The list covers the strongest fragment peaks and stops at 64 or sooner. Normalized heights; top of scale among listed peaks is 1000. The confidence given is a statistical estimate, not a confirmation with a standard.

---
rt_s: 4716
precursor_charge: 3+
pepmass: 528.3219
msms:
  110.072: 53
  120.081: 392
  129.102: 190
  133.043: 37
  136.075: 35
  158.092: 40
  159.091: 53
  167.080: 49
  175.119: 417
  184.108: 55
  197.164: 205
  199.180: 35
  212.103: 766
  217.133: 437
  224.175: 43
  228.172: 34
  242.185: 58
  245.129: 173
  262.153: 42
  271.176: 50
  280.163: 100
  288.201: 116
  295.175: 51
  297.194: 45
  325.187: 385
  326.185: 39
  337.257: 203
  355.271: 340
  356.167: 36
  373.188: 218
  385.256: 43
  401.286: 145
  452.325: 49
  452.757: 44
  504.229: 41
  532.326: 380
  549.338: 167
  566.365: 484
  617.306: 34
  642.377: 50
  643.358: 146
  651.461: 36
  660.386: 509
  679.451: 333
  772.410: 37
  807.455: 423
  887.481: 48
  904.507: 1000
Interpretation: KLIPNIPFQMLLR
ID confidence: high
Chemical formula: C75H127N19O16S; Calculated mass: 1581.9429 Da; Precursor mass error: +0.6 ppm; Share of listed intensity explained: 87%; Bonds covered: 11 of 12; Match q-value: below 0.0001; Protein's organism: Dreissena polymorpha; Observed mass: 1581.944 Da; Stretches of unproven order: K1-L2
Fragment ions:
904.507,y7
212.103,internal PN
660.386,y5
566.365,b5
217.133,internal PF-CO
807.455,y6
175.119,y1
120.081,imm(F)
325.187,internal IPN
532.326,y4
355.271,b3
679.451,b6
373.188,internal PFQ
337.257,b3-H2O
245.129,internal PF
549.338,b5-NH3
643.358,y5-NH3
401.286,y3
288.201,y2
242.185,b2
184.108,internal PN-CO
271.176,y2-NH3
452.325,b4
887.481,y7-NH3
452.757,y7 2+
224.175,b2-H2O
504.229,internal PFQM
158.092,y1-NH3
617.306,internal PFQML

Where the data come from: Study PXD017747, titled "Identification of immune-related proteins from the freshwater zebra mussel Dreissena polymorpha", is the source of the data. The sample originates from Dreissena polymorpha. Cleavage enzyme: trypsin. These spectra were measured on Q Exactive HF.